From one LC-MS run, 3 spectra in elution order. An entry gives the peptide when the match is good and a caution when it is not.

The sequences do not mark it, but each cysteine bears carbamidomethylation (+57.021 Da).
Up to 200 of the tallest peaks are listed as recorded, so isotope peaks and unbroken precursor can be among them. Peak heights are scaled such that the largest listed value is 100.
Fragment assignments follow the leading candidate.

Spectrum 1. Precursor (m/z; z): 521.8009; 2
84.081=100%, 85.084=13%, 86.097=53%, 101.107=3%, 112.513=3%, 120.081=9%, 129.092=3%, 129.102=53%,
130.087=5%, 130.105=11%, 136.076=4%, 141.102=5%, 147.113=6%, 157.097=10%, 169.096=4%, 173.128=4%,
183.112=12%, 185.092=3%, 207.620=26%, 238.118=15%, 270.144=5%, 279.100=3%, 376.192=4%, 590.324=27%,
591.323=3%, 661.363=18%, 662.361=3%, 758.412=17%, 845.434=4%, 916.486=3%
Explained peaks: no ion series assigned
Proposed peptides: unidentified

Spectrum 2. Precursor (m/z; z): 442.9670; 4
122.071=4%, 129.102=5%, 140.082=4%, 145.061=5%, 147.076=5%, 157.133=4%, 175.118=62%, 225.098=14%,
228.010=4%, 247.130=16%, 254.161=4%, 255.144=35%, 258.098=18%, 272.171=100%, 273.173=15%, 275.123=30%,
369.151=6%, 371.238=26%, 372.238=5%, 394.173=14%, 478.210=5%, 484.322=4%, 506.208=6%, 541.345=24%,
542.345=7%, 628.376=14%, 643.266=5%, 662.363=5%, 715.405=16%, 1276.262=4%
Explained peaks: no ion series assigned
Proposed peptides: not identified

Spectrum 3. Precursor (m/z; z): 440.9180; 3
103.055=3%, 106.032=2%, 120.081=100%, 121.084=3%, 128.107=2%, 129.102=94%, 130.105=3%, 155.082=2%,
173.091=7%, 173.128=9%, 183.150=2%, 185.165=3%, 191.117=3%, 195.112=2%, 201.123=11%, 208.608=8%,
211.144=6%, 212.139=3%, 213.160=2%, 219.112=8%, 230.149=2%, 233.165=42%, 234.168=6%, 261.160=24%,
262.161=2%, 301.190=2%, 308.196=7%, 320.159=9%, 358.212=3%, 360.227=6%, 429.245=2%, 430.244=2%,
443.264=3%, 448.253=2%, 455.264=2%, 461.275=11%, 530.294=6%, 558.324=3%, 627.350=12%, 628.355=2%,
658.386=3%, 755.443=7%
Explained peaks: no ion series assigned
Proposed peptides: unassigned

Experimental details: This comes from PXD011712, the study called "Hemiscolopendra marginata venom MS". This sample is of Hemiscolopendra marginata origin. Whole venom (5 ug) trypsin-digested (ProteoExtract kit), spiked with three E. coli standard proteins; nanoLC (Acclaim PepMap C18, 60 min gradient) on Q Exactive HF, data-dependent top-20 HCD, label-free. The sample: material: whole venom; treatment: spiked with E. coli protein standards. Protease used: trypsin.